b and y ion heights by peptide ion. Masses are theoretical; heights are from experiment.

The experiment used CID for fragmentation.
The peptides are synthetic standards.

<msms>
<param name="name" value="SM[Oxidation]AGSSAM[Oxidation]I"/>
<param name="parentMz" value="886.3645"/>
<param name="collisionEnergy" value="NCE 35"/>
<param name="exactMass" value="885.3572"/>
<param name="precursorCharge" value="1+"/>
<data>
  <pt mass="279.137" i="8" assignment="y2"/>
  <pt mass="306.112" i="3" assignment="b3"/>
  <pt mass="350.174" i="3" assignment="y3"/>
  <pt mass="363.133" i="4" assignment="b4"/>
  <pt mass="437.206" i="8" assignment="y4"/>
  <pt mass="450.165" i="13" assignment="b5"/>
  <pt mass="524.238" i="9" assignment="y5"/>
  <pt mass="537.197" i="12" assignment="b6"/>
  <pt mass="581.260" i="23" assignment="y6"/>
  <pt mass="608.234" i="38" assignment="b7"/>
  <pt mass="652.297" i="100" assignment="y7"/>
  <pt mass="755.270" i="52" assignment="b8"/>
  <pt mass="799.332" i="1" assignment="y8"/>
</data>
</msms>

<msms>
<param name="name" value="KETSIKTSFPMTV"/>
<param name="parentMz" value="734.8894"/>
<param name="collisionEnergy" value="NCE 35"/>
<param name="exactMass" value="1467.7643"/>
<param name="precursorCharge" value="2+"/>
<data>
  <pt mass="219.134" i="2" assignment="y2"/>
  <pt mass="258.145" i="3" assignment="b2"/>
  <pt mass="344.205" i="2" assignment="b6 2+"/>
  <pt mass="350.174" i="2" assignment="y3"/>
  <pt mass="359.193" i="2" assignment="b3"/>
  <pt mass="438.245" i="1" assignment="b8 2+"/>
  <pt mass="446.225" i="2" assignment="b4"/>
  <pt mass="447.227" i="14" assignment="y4"/>
  <pt mass="511.779" i="5" assignment="b9 2+"/>
  <pt mass="512.281" i="2" assignment="y9 2+"/>
  <pt mass="559.309" i="11" assignment="b5"/>
  <pt mass="560.306" i="57" assignment="b10 2+"/>
  <pt mass="594.296" i="13" assignment="y5"/>
  <pt mass="606.321" i="10" assignment="y11 2+"/>
  <pt mass="625.826" i="14" assignment="b11 2+"/>
  <pt mass="676.350" i="100" assignment="b12 2+"/>
  <pt mass="681.328" i="14" assignment="y6"/>
  <pt mass="687.404" i="8" assignment="b6"/>
  <pt mass="782.375" i="3" assignment="y7"/>
  <pt mass="788.451" i="4" assignment="b7"/>
  <pt mass="875.483" i="7" assignment="b8"/>
  <pt mass="910.470" i="11" assignment="y8"/>
  <pt mass="1022.552" i="25" assignment="b9"/>
  <pt mass="1023.554" i="14" assignment="y9"/>
  <pt mass="1110.586" i="4" assignment="y10"/>
  <pt mass="1119.604" i="2" assignment="b10"/>
  <pt mass="1211.634" i="8" assignment="y11"/>
  <pt mass="1250.645" i="4" assignment="b11"/>
  <pt mass="1340.677" i="17" assignment="y12"/>
  <pt mass="1351.693" i="2" assignment="b12"/>
</data>
</msms>

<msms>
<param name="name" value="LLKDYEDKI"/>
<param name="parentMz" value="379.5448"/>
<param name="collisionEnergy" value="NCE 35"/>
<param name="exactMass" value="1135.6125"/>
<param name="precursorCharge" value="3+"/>
<data>
  <pt mass="132.102" i="1" assignment="y1"/>
  <pt mass="178.139" i="1" assignment="b3 2+"/>
  <pt mass="188.116" i="1" assignment="y3 2+"/>
  <pt mass="227.175" i="6" assignment="b2"/>
  <pt mass="235.652" i="1" assignment="b4 2+"/>
  <pt mass="252.637" i="1" assignment="y4 2+"/>
  <pt mass="260.197" i="2" assignment="y2"/>
  <pt mass="317.184" i="1" assignment="b5 2+"/>
  <pt mass="334.169" i="2" assignment="y5 2+"/>
  <pt mass="355.270" i="1" assignment="b3"/>
  <pt mass="375.224" i="1" assignment="y3"/>
  <pt mass="381.705" i="1" assignment="b6 2+"/>
  <pt mass="391.682" i="1" assignment="y6 2+"/>
  <pt mass="439.219" i="1" assignment="b7 2+"/>
  <pt mass="455.729" i="71" assignment="y7 2+"/>
  <pt mass="470.297" i="1" assignment="b4"/>
  <pt mass="503.266" i="10" assignment="b8 2+"/>
  <pt mass="504.266" i="4" assignment="y4"/>
  <pt mass="512.271" i="100" assignment="y8 2+"/>
  <pt mass="633.361" i="1" assignment="b5"/>
  <pt mass="667.330" i="1" assignment="y5"/>
  <pt mass="762.403" i="1" assignment="b6"/>
  <pt mass="782.357" i="3" assignment="y6"/>
  <pt mass="877.430" i="1" assignment="b7"/>
  <pt mass="910.452" i="1" assignment="y7"/>
</data>
</msms>

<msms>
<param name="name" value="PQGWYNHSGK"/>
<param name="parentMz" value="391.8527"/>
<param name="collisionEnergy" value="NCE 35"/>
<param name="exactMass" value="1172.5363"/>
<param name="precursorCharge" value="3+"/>
<data>
  <pt mass="147.113" i="4" assignment="y1"/>
  <pt mass="204.134" i="5" assignment="y2"/>
  <pt mass="214.616" i="11" assignment="y4 2+"/>
  <pt mass="226.119" i="40" assignment="b2"/>
  <pt mass="271.638" i="6" assignment="y5 2+"/>
  <pt mass="283.140" i="4" assignment="b3"/>
  <pt mass="291.166" i="28" assignment="y3"/>
  <pt mass="353.169" i="8" assignment="y6 2+"/>
  <pt mass="428.225" i="35" assignment="y4"/>
  <pt mass="442.196" i="18" assignment="b7 2+"/>
  <pt mass="446.209" i="6" assignment="y7 2+"/>
  <pt mass="469.219" i="9" assignment="b4"/>
  <pt mass="474.720" i="100" assignment="y8 2+"/>
  <pt mass="485.712" i="5" assignment="b8 2+"/>
  <pt mass="514.223" i="24" assignment="b9 2+"/>
  <pt mass="538.749" i="14" assignment="y9 2+"/>
  <pt mass="542.268" i="20" assignment="y5"/>
  <pt mass="632.283" i="8" assignment="b5"/>
  <pt mass="705.331" i="18" assignment="y6"/>
  <pt mass="746.326" i="6" assignment="b6"/>
  <pt mass="883.385" i="1" assignment="b7"/>
  <pt mass="891.411" i="1" assignment="y7"/>
  <pt mass="948.432" i="1" assignment="y8"/>
</data>
</msms>

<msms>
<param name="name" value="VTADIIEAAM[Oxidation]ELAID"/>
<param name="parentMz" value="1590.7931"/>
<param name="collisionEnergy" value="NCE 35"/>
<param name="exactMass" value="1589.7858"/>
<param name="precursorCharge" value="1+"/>
<data>
  <pt mass="613.356" i="1" assignment="b6"/>
  <pt mass="742.398" i="1" assignment="b7"/>
  <pt mass="778.365" i="1" assignment="y7"/>
  <pt mass="813.435" i="1" assignment="b8"/>
  <pt mass="849.402" i="1" assignment="y8"/>
  <pt mass="884.472" i="1" assignment="b9"/>
  <pt mass="978.445" i="1" assignment="y9"/>
  <pt mass="1031.508" i="3" assignment="b10"/>
  <pt mass="1091.529" i="1" assignment="y10"/>
  <pt mass="1160.550" i="6" assignment="b11"/>
  <pt mass="1273.634" i="12" assignment="b12"/>
  <pt mass="1344.672" i="48" assignment="b13"/>
  <pt mass="1457.756" i="100" assignment="b14"/>
  <pt mass="1491.725" i="1" assignment="y14"/>
</data>
</msms>